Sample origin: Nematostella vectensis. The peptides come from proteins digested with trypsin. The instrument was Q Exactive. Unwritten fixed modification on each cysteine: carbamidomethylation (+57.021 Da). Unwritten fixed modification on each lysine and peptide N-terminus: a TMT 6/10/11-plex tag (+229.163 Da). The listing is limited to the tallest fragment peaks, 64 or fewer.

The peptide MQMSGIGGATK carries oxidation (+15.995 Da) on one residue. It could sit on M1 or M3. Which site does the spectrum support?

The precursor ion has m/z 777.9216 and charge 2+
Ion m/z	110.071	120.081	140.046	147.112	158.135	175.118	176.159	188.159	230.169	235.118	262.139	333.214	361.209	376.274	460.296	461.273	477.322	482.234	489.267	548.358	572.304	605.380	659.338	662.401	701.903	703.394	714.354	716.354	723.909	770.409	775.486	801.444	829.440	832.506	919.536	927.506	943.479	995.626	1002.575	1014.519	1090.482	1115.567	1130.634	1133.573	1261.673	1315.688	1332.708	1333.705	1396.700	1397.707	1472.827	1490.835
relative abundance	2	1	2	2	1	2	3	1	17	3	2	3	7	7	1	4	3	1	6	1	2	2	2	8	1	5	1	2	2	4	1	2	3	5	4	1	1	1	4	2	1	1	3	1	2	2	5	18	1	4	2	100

Result: site M3, MQM(+15.99)SGIGGATK. Modification at M3 explains b1 at 361.209 and b2 at 489.267; modification at M1 does not.

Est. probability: 99%
What each peak is: {"whole tag": 230.17, "a1": 333.21, "b1": 361.21, "y1": 376.27, "y2-NH3": 460.30, "a2": 461.27, "y2": 477.32, "b2": 489.27, "y3": 548.36, "b3-CH4SO": 572.30, "y4": 605.38, "b4-CH4SO": 659.34, "y5": 662.40, "b5-CH4SO": 716.35, "y6": 775.49, "b6-CH4SO": 829.44, "y7": 832.51, "y8": 919.54, "b8-CH4SO": 943.48, "y9-CH4SO": 1002.58, "b9-CH4SO": 1014.52, "b10-CH4SO": 1115.57, "y10-CH4SO": 1130.63}